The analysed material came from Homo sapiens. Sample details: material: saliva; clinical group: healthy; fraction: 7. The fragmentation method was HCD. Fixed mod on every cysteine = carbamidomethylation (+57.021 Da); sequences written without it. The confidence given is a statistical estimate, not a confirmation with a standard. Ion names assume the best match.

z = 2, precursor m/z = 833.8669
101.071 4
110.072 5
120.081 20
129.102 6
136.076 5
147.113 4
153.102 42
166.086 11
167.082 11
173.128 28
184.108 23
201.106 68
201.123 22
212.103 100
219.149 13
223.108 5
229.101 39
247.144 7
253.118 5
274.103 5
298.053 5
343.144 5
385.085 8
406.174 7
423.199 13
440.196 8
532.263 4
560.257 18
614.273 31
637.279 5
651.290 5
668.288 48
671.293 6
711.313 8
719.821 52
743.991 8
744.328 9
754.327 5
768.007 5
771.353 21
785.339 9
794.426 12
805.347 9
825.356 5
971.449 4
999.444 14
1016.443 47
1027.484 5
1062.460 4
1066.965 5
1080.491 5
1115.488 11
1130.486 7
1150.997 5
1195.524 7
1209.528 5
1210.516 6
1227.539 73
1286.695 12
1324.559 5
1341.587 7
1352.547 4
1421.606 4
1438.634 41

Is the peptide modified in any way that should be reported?
No.

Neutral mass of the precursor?
Neutral mass = 2 × (m/z − 1.00728) = 1665.719 Da.

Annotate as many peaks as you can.
110.072 -> H immonium, 120.081 -> F immonium, 166.086 -> y_1, 184.108 -> internal PN-CO, 201.106 -> a_2, 212.103 -> internal PN, 229.101 -> b_2, 253.118 -> y_2, 343.144 -> internal MPN, 423.199 -> internal PNPN, 440.196 -> b_4, 560.257 -> internal PNPNH, 614.273 -> y_12 2+, 651.290 -> b_6, 668.288 -> y_7, 671.293 -> y_13 2+, 711.313 -> y_14-NH3 2+, 719.821 -> y_14 2+, 785.339 -> y_15 2+, 805.347 -> y_8, 825.356 -> p-NH3 2+, 971.449 -> a_9, 999.444 -> b_9, 1016.443 -> y_10, 1130.486 -> y_11, 1209.528 -> y_12-H2O, 1210.516 -> y_12-NH3, 1227.539 -> y_12, 1324.559 -> y_13-NH3, 1341.587 -> y_13, 1421.606 -> y_14-NH3, 1438.634 -> y_14

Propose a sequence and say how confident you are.
  PMPNPNPNHPSSSGSF, probability 0.99